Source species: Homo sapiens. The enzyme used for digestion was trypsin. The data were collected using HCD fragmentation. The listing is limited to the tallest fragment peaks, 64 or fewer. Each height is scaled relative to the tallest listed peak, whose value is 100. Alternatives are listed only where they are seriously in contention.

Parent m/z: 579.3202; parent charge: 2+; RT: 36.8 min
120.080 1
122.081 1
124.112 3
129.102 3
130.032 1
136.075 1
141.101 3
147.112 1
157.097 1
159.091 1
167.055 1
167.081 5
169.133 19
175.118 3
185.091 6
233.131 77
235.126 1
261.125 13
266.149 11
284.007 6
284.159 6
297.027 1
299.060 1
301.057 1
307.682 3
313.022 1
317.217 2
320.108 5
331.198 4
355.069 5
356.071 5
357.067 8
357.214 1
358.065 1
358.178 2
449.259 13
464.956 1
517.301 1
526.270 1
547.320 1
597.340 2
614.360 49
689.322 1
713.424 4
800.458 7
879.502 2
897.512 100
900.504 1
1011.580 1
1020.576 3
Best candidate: M[Oxidation]LPSVPATAVR, 0.99
Theoretical neutral mass: 1156.6274 Da; Explained intensity: 77%; Protein match: Zinc finger MYM-type protein 4 (ZMYM4, Q5VZL5); Measured neutral mass: 1156.626 Da
Peak labels:
y1 +R	175.118
y5	517.301
y6 +P	614.360
y6++	307.682
y7 +V	713.424
y7++	357.214
y8 +S	800.458
y9 +P	897.512
y9++	449.259
b2 +M[Oxidation]L	261.125
b3 +P	358.178
y9-H2O	879.502
b5-H2O	526.270
a2	233.131
parent-CH4SO++	547.320
PS-CO internal	157.097
PS-H2O internal	167.081
PS internal	185.091
PSV-H2O internal	266.149
PSV internal	284.159